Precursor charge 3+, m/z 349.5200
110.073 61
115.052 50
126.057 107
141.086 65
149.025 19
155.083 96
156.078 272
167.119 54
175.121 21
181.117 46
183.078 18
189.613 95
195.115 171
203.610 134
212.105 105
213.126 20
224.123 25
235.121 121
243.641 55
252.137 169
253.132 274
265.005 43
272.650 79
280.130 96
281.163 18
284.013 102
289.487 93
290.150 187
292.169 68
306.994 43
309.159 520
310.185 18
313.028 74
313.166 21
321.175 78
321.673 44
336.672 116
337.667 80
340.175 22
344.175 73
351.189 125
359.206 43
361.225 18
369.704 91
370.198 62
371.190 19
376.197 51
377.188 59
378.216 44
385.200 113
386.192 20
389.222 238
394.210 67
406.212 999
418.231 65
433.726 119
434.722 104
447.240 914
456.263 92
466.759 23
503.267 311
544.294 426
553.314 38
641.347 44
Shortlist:
* GGPPPPPPPPH | almost certain, 99%
Formula: C50H71N13O12
Error: +3.5 ppm
From protein: Actin nucleation-promoting factor WASL (WASL, O00401)
Protein positions: 285-295
Precursor neutral mass: 1045.538 Da
Order not shown by the fragments: none
Peak identities: b5 (406.21), y4 (447.24), b4 (309.16), y5 (544.29), b6 (503.27), y2 (253.13), y1 (156.08), internal-PPPP (389.22), internal-PP (195.12), internal-GPP (252.14), y2-H2O (235.12), b3 (212.11), internal-GP (155.08), y7^2 (369.70), y5^2 (272.65), y6^2 (321.18), internal-PPP (292.17), y8^2 (418.23), Imm-H (110.07), internal-PP-CO (167.12), b2 (115.05), a5 (378.22), y6 (641.35), y4^2 (224.12), y9^2 (466.76), a4 (281.16)

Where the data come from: Sample from Homo sapiens. Ion dissociation was performed by HCD.